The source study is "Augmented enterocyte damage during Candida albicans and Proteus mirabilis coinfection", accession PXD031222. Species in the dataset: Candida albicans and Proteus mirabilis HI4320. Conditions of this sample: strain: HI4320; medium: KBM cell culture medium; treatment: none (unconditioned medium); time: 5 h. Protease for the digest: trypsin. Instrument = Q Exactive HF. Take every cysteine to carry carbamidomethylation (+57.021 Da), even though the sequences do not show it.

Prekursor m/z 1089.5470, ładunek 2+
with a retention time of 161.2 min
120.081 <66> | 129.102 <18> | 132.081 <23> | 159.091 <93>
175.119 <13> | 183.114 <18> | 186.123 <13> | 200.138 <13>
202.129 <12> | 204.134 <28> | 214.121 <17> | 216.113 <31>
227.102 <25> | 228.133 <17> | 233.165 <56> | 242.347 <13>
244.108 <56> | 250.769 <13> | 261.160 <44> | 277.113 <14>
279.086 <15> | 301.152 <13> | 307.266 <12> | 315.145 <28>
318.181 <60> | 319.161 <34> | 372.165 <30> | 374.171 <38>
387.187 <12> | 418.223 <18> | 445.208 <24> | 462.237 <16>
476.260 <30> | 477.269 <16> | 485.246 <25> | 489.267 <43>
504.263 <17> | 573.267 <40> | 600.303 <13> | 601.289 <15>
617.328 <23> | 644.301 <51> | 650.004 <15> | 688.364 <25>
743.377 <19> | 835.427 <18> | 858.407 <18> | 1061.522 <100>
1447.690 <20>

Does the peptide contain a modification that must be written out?
No.

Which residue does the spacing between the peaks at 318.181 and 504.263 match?
The spacing comes out at 186.082. That corresponds to tryptophan (W), residue mass 186.079.

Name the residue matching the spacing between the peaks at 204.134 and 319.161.
The separation is 115.027, consistent with aspartate (D) at residue mass 115.027.

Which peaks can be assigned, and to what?
F immonium (120.081); y1-H2O (129.102); W immonium (159.091); y2-H2O (186.123); QV-CO internal (200.138); y2 (204.134); GW-CO internal (216.113); PE internal (227.102); QV internal (228.133); a2 (233.165); GW internal (244.108); b2 (261.160); y3-H2O (301.152); WQ internal (315.145); b3 (318.181); y3 (319.161); GWQ internal (372.165); PEF internal (374.171); SGEI internal (387.187); y4 (418.223); PEFA internal (445.208); y5 (489.267); b4 (504.263); PEFAQ internal (573.267); y6-NH3 (600.303); y6 (617.328); PEFAQA internal (644.301); y7 (688.364); y8 (835.427); b8-NH3 (858.407); y10 (1061.522); y14 (1447.690)

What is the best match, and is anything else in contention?
FLGWQVSGEIPEFAQAVDGK
ID confidence: 99%

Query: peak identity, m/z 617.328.
What appears at m/z 617.328 is y6, namely the last 6 residues (QAVDGK), charge 1+.

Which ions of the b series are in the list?
b2, b3 and b4.

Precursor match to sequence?
The m/z should be 1089.5469 in theory, so the error is +0.1 ppm.